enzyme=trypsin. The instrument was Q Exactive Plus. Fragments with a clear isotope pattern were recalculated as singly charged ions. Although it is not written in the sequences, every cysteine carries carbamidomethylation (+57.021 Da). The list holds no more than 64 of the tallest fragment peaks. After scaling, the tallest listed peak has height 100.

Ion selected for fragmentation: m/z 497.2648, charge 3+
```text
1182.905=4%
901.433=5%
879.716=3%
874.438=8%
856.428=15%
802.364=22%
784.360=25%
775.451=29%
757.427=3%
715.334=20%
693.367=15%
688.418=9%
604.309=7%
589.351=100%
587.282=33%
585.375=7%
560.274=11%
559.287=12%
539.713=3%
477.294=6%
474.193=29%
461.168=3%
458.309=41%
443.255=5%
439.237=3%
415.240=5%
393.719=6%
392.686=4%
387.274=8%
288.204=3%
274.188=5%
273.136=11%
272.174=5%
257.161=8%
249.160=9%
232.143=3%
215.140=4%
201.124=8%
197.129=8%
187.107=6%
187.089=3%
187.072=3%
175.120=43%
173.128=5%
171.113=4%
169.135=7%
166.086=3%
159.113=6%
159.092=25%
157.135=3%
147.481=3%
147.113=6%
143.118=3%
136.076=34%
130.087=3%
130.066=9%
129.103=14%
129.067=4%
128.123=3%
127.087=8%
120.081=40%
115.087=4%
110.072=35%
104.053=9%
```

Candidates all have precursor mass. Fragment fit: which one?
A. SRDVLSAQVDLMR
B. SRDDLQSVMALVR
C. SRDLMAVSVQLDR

Select B (SRDDLQSVMALVR).

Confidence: 0.99
Peak identities: 104.053 = imm. M | 159.113 = internal SV-CO | 175.120 = y1 | 187.107 = internal SV | 257.161 = y2-NH3 | 274.188 = y2 | 387.274 = y3 | 392.686 = b7-H2O²⁺ | 415.240 = internal VMAL | 443.255 = y8-H2O²⁺ | 458.309 = y4 | 474.193 = b4 | 559.287 = a5 | 587.282 = b5 | 589.351 = y5 | 688.418 = y6 | 693.367 = y12-NH3²⁺ | 715.334 = b6 | 757.427 = y7-H2O | 775.451 = y7 | 784.360 = b7-H2O | 802.364 = b7 | 901.433 = b8